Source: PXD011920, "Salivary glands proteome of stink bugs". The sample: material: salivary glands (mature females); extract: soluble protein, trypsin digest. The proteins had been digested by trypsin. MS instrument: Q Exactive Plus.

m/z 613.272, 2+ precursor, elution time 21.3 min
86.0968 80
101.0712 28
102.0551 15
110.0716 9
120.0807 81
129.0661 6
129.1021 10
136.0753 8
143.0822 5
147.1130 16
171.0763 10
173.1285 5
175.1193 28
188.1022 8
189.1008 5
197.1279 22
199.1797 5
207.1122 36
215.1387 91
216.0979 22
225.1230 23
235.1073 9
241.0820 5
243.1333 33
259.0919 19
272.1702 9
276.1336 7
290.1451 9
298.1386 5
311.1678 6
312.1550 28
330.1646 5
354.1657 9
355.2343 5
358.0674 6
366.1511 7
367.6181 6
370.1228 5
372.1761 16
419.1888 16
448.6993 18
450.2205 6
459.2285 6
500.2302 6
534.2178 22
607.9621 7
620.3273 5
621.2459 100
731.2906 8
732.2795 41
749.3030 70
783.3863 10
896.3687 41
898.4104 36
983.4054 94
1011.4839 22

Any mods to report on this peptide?
No, none to report.

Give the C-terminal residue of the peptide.
It is arginine (R).

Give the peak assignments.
{"175.12": "y1", "290.15": "y2", "419.19": "y3", "534.22": "y4", "621.25": "y5", "749.30": "y6", "896.37": "y7", "983.41": "y8", "243.13": "b2", "330.16": "b3", "731.29": "y6-H2O", "732.28": "y6-NH3", "366.15": "y6-H2O++", "225.12": "b2-H2O", "312.16": "b3-H2O", "459.23": "b4-H2O", "102.06": "a1", "215.14": "a2", "188.10": "int QS-CO", "207.11": "int SF-CO", "216.10": "int QS", "235.11": "int SF", "276.13": "int FQ", "86.10": "L/I immonium", "101.07": "Q immonium", "120.08": "F immonium"}

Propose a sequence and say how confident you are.
ELSFQSDEDR
Match confidence: high, 99%

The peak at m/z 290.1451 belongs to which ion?
Ion: y2. m/z: 290.1451. Corresponds to the last 2 residues (DR), charge 1+.

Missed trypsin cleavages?
The peptide contains none.